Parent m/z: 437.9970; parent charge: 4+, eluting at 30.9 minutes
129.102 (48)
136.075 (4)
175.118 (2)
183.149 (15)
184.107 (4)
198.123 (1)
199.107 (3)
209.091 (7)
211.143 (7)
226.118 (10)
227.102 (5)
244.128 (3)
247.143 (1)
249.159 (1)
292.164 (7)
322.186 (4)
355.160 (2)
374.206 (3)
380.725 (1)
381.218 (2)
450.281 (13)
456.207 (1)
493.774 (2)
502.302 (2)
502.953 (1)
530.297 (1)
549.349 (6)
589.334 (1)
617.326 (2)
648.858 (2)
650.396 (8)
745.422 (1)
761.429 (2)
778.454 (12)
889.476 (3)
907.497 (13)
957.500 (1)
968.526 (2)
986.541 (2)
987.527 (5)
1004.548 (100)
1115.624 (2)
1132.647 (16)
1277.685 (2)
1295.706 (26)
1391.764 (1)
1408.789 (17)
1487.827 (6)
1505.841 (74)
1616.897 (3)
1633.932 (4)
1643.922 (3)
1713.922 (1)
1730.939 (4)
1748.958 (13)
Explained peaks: [(175.118, "y1 +R"), (322.186, "y2 +F"), (450.281, "y3 +K"), (549.349, "y4 +V"), (650.396, "y5 +T"), (778.454, "y6 +Q"), (907.497, "y7 +E"), (1004.548, "y8 +P"), (1132.647, "y9 +K"), (1295.706, "y10 +Y"), (1408.789, "y11 +I"), (1505.841, "y12 +P"), (1633.932, "y13 +K"), (244.128, "b2 +DK"), (617.326, "b5 +PIY"), (745.422, "b6 +K"), (761.429, "y6-17"), (380.725, "y6-18^2"), (381.218, "y6-17^2"), (986.541, "y8-18"), (987.527, "y8-17"), (493.774, "y8-18^2"), (1115.624, "y9-17"), (1277.685, "y10-18"), (1391.764, "y11-17"), (1487.827, "y12-18"), (1616.897, "y13-17"), (226.118, "b2-18"), (227.102, "b2-17"), (589.334, "a5"), (1748.958, "precursor"), (183.149, "internal PI-28"), (211.143, "internal PI"), (292.164, "internal YK"), (355.160, "internal PEQ"), (374.206, "internal PIY"), (456.207, "internal PEQT"), (502.302, "internal KPIY"), (136.075, "imm. Y")]
Matches:
  DKPIYKPEQTVKFR (high)
Mods: none
Elemental formula: C81H129N21O22
Theoretical neutral mass: 1747.9621 Da
Bonds covered: 13 of 13
From protein: Alpha-2-macroglobulin (A2M, Q7SIH1)
Species: Bos taurus
Neutral mass: 1747.959 Da
Order not shown by the fragments: none

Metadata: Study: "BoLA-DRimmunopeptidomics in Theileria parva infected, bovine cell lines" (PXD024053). Organism(s): Bos taurus. The peptides were measured without protease digestion.